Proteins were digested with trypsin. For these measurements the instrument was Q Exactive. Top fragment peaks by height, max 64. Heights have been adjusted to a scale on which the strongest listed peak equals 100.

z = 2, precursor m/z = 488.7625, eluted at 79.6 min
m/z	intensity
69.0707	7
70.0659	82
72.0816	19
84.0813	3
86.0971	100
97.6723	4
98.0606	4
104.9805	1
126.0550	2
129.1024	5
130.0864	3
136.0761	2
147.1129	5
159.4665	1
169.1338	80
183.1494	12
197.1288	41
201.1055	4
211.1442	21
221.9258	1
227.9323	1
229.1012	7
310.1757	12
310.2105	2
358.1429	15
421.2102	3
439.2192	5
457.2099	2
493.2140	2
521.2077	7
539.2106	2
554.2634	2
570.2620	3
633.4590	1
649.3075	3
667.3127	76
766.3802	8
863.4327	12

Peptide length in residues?
8 residues.

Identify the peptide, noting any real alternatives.
  IPVPMEYK: 0.99

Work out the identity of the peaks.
{"147.1129": "y1", "310.1757": "y2", "439.2192": "y3", "570.2620": "y4", "667.3127": "y5", "766.3802": "y6", "863.4327": "y7", "211.1442": "b2", "310.2105": "b3", "129.1024": "y1-H2O", "130.0864": "y1-NH3", "421.2102": "y3-H2O", "649.3075": "y5-H2O", "183.1494": "a2", "169.1338": "internal PV-CO", "197.1288": "internal PV", "201.1055": "internal PM-CO", "229.1012": "internal PM", "358.1429": "internal PME", "457.2099": "internal VPME", "521.2077": "internal PMEY", "554.2634": "internal PVPME", "70.0659": "immonium P", "72.0816": "immonium V", "84.0813": "immonium K-NH3", "86.0971": "immonium L/I", "136.0761": "immonium Y"}

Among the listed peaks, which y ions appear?
y1, y2, y3, y4, y5, y6 and y7.

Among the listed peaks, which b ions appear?
b2 and b3.

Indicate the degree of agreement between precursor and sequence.
theoretical_mz=488.7622; error=+0.5 ppm.

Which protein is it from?
Uncharacterized protein (LtaPh_3307201, A0A640KRR6, Leishmania tarentolae), residues 86 to 93.